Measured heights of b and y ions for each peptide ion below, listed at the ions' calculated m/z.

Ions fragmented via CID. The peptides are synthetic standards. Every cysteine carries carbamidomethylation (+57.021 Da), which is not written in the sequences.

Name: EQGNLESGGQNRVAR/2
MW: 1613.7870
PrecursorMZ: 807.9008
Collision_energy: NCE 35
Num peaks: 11
345.22 7 y3
472.75 33 y9^2+
593.82 7 y11^2+
650.84 3 y12^2+
671.30 3 b6
679.35 17 y13^2+
743.43 100 y6
800.45 30 y7
944.50 20 y9
1270.58 7 b12
1440.68 17 b14

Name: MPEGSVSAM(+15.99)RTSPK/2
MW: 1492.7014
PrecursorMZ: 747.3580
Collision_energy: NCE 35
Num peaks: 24
244.17 33 y2
358.14 25 b3
415.16 25 b4
502.20 8 b5
568.79 50 y11^2+
582.26 8 b11^2+
588.35 33 y5
601.27 58 b6
625.78 8 b12^2+
633.31 33 y12^2+
674.31 25 b13^2+
681.84 100 y13^2+
688.30 42 b7
735.38 58 y6
759.33 17 b8
806.42 25 y7
893.45 75 y8
906.37 17 b9
992.52 25 y9
1079.55 17 y10
1136.57 42 y11
1163.52 33 b11
1250.55 83 b12
1265.62 17 y12

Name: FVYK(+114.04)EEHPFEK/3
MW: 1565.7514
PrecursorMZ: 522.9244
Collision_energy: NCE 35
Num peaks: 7
247.14 6 b2
393.69 2 y6^2+
579.28 9 y8^2+
652.35 2 b4
660.81 100 y9^2+
710.83 5 b10^2+
915.42 1 y7

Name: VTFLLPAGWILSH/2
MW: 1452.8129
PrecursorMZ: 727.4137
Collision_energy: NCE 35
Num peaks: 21
243.11 1 y2
348.19 1 b3
440.74 2 y8^2+
461.28 10 b4
469.28 2 y4
497.28 1 y9^2+
553.82 1 y10^2+
574.36 32 b5
627.36 8 y11^2+
655.36 4 y5
671.41 3 b6
677.88 4 y12^2+
712.38 7 y6
783.41 2 y7
880.47 100 y8
985.55 2 b9
993.55 16 y9
1098.63 1 b10
1106.64 3 y10
1211.72 2 b11
1253.70 2 y11

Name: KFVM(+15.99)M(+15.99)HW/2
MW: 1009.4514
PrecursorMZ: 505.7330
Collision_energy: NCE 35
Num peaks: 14
205.10 36 y1
276.17 7 b2
342.16 13 y2
368.15 2 y5^2+
375.24 10 b3
403.69 48 b6^2+
441.69 37 y6^2+
489.19 14 y3
522.27 6 b4
636.23 20 y4
669.31 8 b5
735.30 39 y5
806.37 100 b6
882.36 90 y6

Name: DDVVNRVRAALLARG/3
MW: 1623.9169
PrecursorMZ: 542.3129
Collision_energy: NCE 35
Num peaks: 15
231.06 17 b2
330.13 33 b3
414.26 17 y8^2+
416.26 33 y4
463.80 50 y9^2+
477.76 83 b8^2+
513.28 17 b9^2+
529.35 33 y5
600.38 33 y6
605.34 50 b11^2+
648.40 33 y12^2+
661.88 67 b12^2+
671.42 83 y7
697.40 100 b13^2+
699.34 17 b6